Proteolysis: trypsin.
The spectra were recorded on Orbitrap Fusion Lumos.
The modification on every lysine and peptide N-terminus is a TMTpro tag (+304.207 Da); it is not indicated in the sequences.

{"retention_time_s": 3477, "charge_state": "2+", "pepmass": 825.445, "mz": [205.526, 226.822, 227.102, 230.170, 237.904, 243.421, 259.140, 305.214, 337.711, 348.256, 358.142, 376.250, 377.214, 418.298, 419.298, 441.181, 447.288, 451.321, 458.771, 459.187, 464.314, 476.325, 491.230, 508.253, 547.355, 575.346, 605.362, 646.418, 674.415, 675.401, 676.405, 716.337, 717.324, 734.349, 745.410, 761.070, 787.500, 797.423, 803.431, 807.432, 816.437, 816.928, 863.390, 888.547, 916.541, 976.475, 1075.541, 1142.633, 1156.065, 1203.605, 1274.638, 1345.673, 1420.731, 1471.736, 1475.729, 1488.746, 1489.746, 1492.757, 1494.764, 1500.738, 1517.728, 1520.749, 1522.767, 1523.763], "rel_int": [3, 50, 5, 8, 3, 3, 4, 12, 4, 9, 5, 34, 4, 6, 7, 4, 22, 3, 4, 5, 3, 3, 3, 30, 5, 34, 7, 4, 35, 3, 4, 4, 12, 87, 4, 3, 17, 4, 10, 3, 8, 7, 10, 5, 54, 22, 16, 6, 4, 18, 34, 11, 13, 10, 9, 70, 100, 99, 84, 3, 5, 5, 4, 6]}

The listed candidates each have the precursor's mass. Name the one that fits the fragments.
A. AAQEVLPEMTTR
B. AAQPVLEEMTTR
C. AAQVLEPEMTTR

Answer: C, AAQVLEPEMTTR.

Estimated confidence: 99%
Explained peaks:
227.102 → internal EP
259.140 → y2-NH3
305.214 → intact tag
348.256 → a1
358.142 → internal PEM
376.250 → b1
377.214 → y3
447.288 → b2
459.187 → internal PEMT
491.230 → y4-NH3
508.253 → y4
547.355 → a3
575.346 → b3
646.418 → a4
674.415 → b4
716.337 → y6-H2O
717.324 → y6-NH3
734.349 → y6
787.500 → b5
816.437 → precursor-H2O²⁺
816.928 → precursor-NH3²⁺
863.390 → y7
888.547 → a6
916.541 → b6
976.475 → y8
1075.541 → y9
1142.633 → b8
1203.605 → y10
1274.638 → y11